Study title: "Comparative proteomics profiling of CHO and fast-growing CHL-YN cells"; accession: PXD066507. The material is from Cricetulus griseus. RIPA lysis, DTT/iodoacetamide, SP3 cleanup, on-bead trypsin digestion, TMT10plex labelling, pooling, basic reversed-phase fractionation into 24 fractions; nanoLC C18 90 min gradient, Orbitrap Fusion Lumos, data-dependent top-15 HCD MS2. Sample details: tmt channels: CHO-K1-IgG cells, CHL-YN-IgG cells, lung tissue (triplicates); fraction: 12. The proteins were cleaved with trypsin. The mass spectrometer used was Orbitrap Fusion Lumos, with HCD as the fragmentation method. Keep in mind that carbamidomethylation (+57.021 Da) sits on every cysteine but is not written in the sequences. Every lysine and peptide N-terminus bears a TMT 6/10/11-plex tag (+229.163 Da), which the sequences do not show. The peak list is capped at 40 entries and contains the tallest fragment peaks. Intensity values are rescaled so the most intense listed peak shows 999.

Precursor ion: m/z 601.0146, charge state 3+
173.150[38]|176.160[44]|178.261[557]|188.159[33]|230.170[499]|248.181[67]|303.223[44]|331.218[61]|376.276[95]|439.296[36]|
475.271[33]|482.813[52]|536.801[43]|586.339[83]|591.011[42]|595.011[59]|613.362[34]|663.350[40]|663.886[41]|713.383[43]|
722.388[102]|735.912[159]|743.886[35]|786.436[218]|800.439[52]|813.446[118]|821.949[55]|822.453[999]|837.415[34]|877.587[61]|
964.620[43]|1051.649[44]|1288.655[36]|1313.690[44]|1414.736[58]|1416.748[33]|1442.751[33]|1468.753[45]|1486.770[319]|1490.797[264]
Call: TGSTSSSSSGKK (prob. 0.99)
Modified residues: only the fixed ones; Elemental formula: C66[13C]12H136N17[15N]3O27; Intensity explained: 29%; Cleavages seen: 8 of 11; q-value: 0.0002; Observed mass: 1800.022 Da; Stretches of unproven order: G2-S3, S9-K11
Fragment matches: [(230.17, "tag ion"), (303.22, "a1"), (331.22, "b1"), (376.28, "y1"), (439.30, "y4^2"), (475.27, "b3"), (482.81, "y5^2"), (595.01, "p-18^3"), (613.36, "y8^2"), (663.35, "b5"), (663.89, "y9^2"), (713.38, "b11^2"), (735.91, "y11^2"), (837.42, "b7"), (877.59, "y4"), (964.62, "y5"), (1051.65, "y6")]